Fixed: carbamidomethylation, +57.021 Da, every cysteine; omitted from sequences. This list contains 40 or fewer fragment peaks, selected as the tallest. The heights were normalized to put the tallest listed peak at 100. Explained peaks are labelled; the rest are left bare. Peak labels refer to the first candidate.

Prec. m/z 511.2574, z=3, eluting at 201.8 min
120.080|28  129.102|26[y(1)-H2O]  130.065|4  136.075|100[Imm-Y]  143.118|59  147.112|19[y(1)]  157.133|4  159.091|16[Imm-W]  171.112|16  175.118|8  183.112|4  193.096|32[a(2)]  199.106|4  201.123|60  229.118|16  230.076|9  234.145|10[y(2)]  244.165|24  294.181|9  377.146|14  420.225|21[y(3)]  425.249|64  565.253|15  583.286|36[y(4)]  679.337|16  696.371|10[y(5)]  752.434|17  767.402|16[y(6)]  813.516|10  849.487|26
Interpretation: GYTCVALALYWSK
Confidence: near certain
Other candidates: none found
Formula: C72H106N16O19S; Mass error: -2.4 ppm; Cleavages seen: 6 of 12; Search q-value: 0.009; From protein: SsrA-binding protein (smpB, Q88DT6); Position in protein: 106-118; Protein's organism: Pseudomonas putida

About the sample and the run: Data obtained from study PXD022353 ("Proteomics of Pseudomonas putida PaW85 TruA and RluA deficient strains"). Species of origin: Pseudomonas putida KT2440. Experimental condition: strain: PaW85 (KT2440 isogenic); material: whole cells; genotype: wild type; medium: M9 glucose + casamino acids; time: mid-log phase. Proteins were proteolysed with trypsin. Run on LTQ Orbitrap XL.